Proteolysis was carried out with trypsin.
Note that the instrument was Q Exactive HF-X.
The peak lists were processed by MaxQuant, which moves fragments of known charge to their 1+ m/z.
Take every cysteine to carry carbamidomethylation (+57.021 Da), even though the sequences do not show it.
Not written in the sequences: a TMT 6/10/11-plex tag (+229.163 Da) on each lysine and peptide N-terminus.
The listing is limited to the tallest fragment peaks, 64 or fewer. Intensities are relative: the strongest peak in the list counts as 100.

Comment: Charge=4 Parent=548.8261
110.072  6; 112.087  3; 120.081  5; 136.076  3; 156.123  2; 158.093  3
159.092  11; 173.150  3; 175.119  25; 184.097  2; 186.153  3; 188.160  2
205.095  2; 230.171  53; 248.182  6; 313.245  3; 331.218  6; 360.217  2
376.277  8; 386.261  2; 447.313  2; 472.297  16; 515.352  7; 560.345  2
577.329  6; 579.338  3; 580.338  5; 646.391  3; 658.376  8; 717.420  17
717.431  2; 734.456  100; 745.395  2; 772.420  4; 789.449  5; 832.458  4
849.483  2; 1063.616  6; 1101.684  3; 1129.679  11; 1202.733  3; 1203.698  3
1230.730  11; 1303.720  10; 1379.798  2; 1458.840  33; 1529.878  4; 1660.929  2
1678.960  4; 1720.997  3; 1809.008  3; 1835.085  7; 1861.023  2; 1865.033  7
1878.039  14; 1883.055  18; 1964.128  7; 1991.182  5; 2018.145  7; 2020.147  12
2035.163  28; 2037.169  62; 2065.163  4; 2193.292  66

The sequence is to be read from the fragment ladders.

For the precursor at m/z 548.8261 in charge state 4+, the neutral mass is 2191.275 Da.

The y ladder begins at 19.018 (water plus a proton) and is read from the C-terminus:
y1 175.119: +156.101 = R
y ion 734.456: +559.337 = a gap (residues unknown)
y ion 849.483: +115.027 = D
y ion 1063.616: +214.133 = a mass that would fit L/I + T
y ion 1720.997: +657.381 = a gap (residues unknown)
Intact peptide (MH+) less the final y ion: 471.29 = a mass that would fit E + L/I, after taking off the terminal +229.16

Series: b; read from: N-terminus; start: a proton (1.007):
b2 472.297: +471.290 = a mass that would fit E + L/I, after taking off the terminal +229.16
b3 658.376: +186.079 = W
b4 772.420: +114.044 = N
b5 1129.679: +357.259 = K(+229.16)
b6 1230.730: +101.051 = T
b8 1458.840: +228.110 = a mass that would fit D + L/I, or E + V, or M + P
b9 1529.878: +71.038 = A
b10 1660.929: +131.051 = M
MH+ less water exceeds the last b ion by 513.34, corresponding to a mass that would fit K(+229.16) + R

b 1230.730 plus y 849.483 differs from the neutral mass plus two protons by 113.08 = L/I
b 1660.929 plus y 175.119 differs from the neutral mass plus two protons by 357.24 = K(+229.16)

These singly charged ions give only part of the sequence: <471.290>WNKTLDAMKR. L stands for leucine or isoleucine, which have the same mass.

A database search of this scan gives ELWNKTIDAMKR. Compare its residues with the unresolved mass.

471.290: (+229.16)-EL, 471.290 by calculation
Calculated mass 2191.276 Da; observed 2191.275 Da.

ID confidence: confident
Assignments:
112.087 immonium R-17
158.093 y1-17
159.092 immonium W
175.119 y1
230.171 cleaved tag
331.218 a1
472.297 b2
515.352 y2-17
560.345 int. AMK
646.391 y3-17
658.376 b3
717.431 y4-17
734.456 y4
772.420 b4
832.458 y5-17
849.483 y5
1063.616 y7
1101.684 a5
1129.679 b5
1202.733 a6
1230.730 b6
1458.840 b8
1529.878 b9
1660.929 b10
1720.997 y10